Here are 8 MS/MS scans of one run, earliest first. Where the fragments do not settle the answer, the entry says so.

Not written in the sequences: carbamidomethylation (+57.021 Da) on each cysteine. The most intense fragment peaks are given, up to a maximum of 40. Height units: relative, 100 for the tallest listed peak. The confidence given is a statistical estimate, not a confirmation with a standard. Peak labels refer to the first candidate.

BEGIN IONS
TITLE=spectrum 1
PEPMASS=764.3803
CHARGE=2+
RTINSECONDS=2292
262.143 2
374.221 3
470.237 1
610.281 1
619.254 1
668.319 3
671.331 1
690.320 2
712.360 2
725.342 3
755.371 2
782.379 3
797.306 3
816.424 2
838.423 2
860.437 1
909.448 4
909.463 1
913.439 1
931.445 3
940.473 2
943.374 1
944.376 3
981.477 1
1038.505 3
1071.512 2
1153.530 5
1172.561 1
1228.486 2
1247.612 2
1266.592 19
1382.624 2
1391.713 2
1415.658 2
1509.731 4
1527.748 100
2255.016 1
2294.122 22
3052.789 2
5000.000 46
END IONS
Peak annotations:
- y2, 262.14
- b6, 668.32
- b7, 725.34
- precursor-H2O 2+, 755.37
- b8, 838.42
- y8, 860.44
- b9, 909.46
- b10, 1038.51
- b11, 1153.53
- precursor, 1527.75
Matches:
  ARPMPDGLAEDIDK: 0.99
Cleavages seen: 7 of 13
Probably mixed in: LNETMDIEIEHGK (2+, m/z 764.87): y4 470.24, y6 712.36, y8 940.47, y9 1071.51, y10 1172.56, b12 1382.62, y12 1415.66

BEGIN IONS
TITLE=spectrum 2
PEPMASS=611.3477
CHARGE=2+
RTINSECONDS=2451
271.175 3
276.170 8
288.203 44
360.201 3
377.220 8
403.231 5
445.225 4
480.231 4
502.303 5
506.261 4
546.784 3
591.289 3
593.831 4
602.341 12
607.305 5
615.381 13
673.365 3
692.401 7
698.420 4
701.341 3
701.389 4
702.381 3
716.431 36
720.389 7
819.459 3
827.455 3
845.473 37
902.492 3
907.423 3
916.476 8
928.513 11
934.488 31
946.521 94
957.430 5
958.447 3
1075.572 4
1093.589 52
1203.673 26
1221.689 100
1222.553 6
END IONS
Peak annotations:
- y2-NH3, 271.18
- b2, 276.17
- y2, 288.20
- b3, 377.22
- y3, 403.23
- y4, 502.30
- b4, 506.26
- precursor-H2O 2+, 602.34
- b5, 607.31
- y5, 615.38
- a6, 692.40
- y6-H2O, 698.42
- b6-H2O, 702.38
- y6, 716.43
- b6, 720.39
- b7, 819.46
- y7-H2O, 827.46
- y7, 845.47
- b8-H2O, 916.48
- y8-H2O, 928.51
- b8, 934.49
- y8, 946.52
- y9-H2O, 1075.57
- y9, 1093.59
- precursor, 1221.69
Matches:
  KFTETLVDIR: 0.99
Cleavages seen: 8 of 9

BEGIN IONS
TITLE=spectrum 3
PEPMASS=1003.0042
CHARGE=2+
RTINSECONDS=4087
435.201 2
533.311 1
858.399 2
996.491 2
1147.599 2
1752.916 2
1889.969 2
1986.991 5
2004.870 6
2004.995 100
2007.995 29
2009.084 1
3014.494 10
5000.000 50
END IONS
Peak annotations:
- b4-H2O, 435.20
- y4, 533.31
- b7, 858.40
- y9, 1147.60
- y14, 1752.92
- y15, 1889.97
- precursor, 2005.00
Matches:
  DHSIYELEIEKDILCK: 0.90
Cleavages seen: 4 of 15

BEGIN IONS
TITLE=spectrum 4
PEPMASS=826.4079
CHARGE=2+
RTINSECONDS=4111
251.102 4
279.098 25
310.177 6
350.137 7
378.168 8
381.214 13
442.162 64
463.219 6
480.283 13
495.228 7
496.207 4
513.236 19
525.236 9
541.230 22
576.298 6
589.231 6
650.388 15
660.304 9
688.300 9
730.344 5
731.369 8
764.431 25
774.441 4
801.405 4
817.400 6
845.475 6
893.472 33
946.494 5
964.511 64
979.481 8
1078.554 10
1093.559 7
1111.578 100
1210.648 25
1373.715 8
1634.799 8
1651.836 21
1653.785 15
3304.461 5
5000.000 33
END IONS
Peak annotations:
- a2, 251.10
- b2, 279.10
- y2, 310.18
- internal DYV, 378.17
- y3, 381.21
- b3, 442.16
- y4, 480.28
- a4, 513.24
- internal DYVF, 525.24
- b4, 541.23
- y6, 650.39
- a5, 660.30
- b5, 688.30
- y7, 764.43
- precursor-H2O 2+, 817.40
- y8, 893.47
- y9-H2O, 946.49
- y9, 964.51
- y10-H2O, 1093.56
- y10, 1111.58
- y11, 1210.65
- y12, 1373.72
Matches:
  YDYVFAENGLVAYK: 0.99
Cleavages seen: 10 of 13

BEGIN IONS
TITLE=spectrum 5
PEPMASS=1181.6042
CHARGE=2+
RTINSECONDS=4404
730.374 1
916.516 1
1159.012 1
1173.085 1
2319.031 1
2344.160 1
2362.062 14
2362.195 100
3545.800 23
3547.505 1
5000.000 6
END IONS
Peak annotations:
- b7, 730.37
- y8, 916.52
- precursor-NH3 2+, 1173.09
- precursor, 2362.20
Matches:
  TTGNDKIEVMELDLNSLQSVR: 0.60

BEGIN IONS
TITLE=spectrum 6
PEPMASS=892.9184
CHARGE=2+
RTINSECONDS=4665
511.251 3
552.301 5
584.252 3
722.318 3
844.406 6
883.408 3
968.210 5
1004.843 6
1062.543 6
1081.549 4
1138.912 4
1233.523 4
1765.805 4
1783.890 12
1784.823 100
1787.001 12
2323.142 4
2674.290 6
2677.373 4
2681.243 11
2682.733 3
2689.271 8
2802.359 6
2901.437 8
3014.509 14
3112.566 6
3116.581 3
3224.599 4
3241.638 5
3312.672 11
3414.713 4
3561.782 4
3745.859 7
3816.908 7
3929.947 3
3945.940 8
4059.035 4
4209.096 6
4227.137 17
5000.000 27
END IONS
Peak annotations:
- y4, 552.30
- b5, 584.25
- b7, 844.41
- b10, 1233.52
- precursor, 1784.82
Matches:
  HLDSMFIMEEYLEK: 0.60

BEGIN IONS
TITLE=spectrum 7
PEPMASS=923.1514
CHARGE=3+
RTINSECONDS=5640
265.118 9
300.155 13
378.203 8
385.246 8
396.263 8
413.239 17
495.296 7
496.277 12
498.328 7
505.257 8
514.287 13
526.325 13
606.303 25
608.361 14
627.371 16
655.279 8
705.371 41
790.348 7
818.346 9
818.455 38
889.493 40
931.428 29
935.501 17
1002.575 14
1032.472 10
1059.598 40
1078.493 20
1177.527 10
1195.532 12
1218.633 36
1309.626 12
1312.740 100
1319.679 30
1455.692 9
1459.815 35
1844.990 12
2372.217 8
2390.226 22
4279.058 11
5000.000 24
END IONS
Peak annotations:
- b2, 265.12
- b3, 378.20
- internal AIVT, 385.25
- internal PGVGLA, 495.30
- y4, 505.26
- y5, 606.30
- y6, 705.37
- y7, 818.46
- y8, 889.49
- y9, 1002.58
- b10, 1032.47
- y10, 1059.60
- b11-H2O, 1177.53
- b11, 1195.53
- y13, 1312.74
- b13, 1455.69
- y14, 1459.82
- y23-H2O, 2372.22
- y23, 2390.23
Matches:
  TYIPGQGNNSYIFPGVGLAIVTCGIR: 0.99
Cleavages seen: 13 of 25

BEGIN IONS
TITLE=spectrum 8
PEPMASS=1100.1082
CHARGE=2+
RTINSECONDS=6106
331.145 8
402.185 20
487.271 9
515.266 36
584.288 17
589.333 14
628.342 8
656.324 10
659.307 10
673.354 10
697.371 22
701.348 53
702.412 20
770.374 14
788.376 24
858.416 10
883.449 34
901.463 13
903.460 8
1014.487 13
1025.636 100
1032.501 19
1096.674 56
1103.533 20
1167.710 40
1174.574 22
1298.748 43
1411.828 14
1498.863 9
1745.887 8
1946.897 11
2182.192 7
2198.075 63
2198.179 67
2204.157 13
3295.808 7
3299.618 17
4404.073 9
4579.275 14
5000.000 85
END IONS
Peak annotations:
- b3, 331.15
- b4, 402.19
- a5, 487.27
- b5, 515.27
- y5, 589.33
- a6, 673.35
- b6, 701.35
- y6, 702.41
- b7-H2O, 770.37
- b7, 788.38
- b8-H2O, 883.45
- b8, 901.46
- b9-H2O, 1014.49
- y9, 1025.64
- b9, 1032.50
- y10, 1096.67
- b10, 1103.53
- y11, 1167.71
- b11, 1174.57
- y12, 1298.75
- y13, 1411.83
- y14, 1498.86
Matches:
  AQMALWSIMAAPLILSVDLR: 0.65
  AQMAIWSIMAAPLILSVDLR: 0.35
Mass alone cannot separate the I and L versions.

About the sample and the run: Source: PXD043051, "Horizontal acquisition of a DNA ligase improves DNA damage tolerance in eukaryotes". Source species: Adineta vaga. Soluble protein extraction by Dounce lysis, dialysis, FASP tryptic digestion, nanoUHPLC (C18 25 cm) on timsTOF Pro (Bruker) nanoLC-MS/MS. Digestion was done with trypsin. Mass spectrometer: timsTOF Pro.